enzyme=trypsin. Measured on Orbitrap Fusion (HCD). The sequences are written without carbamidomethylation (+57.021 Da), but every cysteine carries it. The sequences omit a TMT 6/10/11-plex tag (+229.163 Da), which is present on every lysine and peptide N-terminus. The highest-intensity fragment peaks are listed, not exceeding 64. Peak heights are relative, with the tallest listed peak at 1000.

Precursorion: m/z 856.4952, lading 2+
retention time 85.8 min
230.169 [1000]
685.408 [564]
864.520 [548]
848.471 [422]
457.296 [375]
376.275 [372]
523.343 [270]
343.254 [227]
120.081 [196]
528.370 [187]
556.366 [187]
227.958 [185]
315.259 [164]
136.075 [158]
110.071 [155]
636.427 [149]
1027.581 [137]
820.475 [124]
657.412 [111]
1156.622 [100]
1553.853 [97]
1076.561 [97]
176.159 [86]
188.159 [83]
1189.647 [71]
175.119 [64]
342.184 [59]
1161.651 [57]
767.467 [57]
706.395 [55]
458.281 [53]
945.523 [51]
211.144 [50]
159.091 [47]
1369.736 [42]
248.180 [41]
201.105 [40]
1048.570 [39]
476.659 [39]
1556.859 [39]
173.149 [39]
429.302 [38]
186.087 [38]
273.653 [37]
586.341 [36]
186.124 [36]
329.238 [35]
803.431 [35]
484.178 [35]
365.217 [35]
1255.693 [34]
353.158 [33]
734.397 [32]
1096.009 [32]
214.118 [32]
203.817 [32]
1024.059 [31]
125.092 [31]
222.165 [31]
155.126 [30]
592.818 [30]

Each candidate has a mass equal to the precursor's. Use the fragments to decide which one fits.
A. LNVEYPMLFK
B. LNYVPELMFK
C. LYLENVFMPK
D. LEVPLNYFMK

Answer: A
Matched ions (b and y): 17 for A, 9 for B, 3 for C and 3 for D.

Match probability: 99%
Fragment annotation: 376.275 -> y1; 523.343 -> y2; 636.427 -> y3; 767.467 -> y4; 864.520 -> y5; 1027.581 -> y6; 1156.622 -> y7; 1255.693 -> y8; 1369.736 -> y9; 343.254 -> b1; 457.296 -> b2; 556.366 -> b3; 685.408 -> b4; 848.471 -> b5; 945.523 -> b6; 1076.561 -> b7; 1189.647 -> b8; 315.259 -> a1; 429.302 -> a2; 528.370 -> a3; 657.412 -> a4; 820.475 -> a5; 1048.570 -> a7; 1161.651 -> a8; 186.124 -> int. NV-CO; 214.118 -> int. NV; 342.184 -> int. PML; 120.081 -> immonium F; 136.075 -> immonium Y; 230.169 -> tag ion